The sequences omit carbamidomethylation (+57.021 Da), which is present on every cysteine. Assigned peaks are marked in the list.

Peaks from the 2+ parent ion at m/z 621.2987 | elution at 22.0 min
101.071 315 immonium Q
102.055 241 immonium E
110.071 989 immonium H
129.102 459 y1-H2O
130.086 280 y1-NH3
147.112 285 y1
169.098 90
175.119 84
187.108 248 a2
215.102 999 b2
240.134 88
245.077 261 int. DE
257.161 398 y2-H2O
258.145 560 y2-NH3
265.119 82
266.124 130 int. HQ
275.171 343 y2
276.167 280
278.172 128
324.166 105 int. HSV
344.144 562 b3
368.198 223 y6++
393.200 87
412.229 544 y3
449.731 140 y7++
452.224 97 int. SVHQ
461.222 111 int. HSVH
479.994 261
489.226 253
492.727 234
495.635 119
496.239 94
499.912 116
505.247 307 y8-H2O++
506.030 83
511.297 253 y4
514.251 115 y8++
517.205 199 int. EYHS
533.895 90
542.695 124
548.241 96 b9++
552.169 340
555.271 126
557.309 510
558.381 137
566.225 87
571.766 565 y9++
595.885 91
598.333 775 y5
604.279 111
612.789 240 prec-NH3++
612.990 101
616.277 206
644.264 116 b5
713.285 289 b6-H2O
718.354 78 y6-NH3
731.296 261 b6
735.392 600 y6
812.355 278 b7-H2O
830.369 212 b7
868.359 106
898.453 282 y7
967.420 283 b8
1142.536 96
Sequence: VDEYHSVHQK - secure, 99%
Theoretical neutral mass: 1240.5836 Da; Mass error: -0.6 ppm; Share of listed intensity explained: 75%; Bond coverage: 9 of 9; Protein match: BBSome complex member BBS2 (Bbs2, Q9CWF6); Residues: 600-609; Taxon: Mus musculus; Precursor neutral mass: 1240.583 Da

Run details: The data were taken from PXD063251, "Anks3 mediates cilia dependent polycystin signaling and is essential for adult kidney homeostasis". Sample species: Mus musculus. Sample details: strain: Pkd1 flox/flox; Pax8rtTA; TetOCre; material: primary kidney cell culture; extract: anti-Anks3 immunoprecipitate, 75 kDa gel band. For digestion, trypsin was used. Analysis was carried out on Q Exactive Plus.